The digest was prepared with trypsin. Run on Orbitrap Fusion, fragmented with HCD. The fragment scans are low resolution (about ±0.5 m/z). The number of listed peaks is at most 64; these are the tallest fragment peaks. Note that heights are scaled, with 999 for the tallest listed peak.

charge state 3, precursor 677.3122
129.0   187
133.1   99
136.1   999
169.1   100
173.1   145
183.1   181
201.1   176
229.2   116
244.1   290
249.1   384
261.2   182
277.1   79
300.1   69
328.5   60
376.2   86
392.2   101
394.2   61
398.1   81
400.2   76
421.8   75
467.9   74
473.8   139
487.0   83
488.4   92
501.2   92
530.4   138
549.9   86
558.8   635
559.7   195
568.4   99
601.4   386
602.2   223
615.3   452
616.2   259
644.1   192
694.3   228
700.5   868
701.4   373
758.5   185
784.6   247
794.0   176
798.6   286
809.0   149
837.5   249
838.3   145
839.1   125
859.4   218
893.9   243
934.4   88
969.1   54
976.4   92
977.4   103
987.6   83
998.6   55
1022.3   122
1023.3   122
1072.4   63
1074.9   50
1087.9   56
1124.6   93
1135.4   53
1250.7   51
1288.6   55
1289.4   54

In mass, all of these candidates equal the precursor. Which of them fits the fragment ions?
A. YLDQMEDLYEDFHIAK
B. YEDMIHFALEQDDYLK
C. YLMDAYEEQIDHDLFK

The answer is YLDQMEDLYEDFHIAK, option A.

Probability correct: 99%
Fragment ions: {"y5": 615.3, "y7": 859.4, "y9": 1135.4, "y9++": 568.4, "y10": 1250.7, "b2": 277.1, "b3": 392.2, "y2-NH3": 201.1, "a2": 249.1, "immonium Y": 136.1}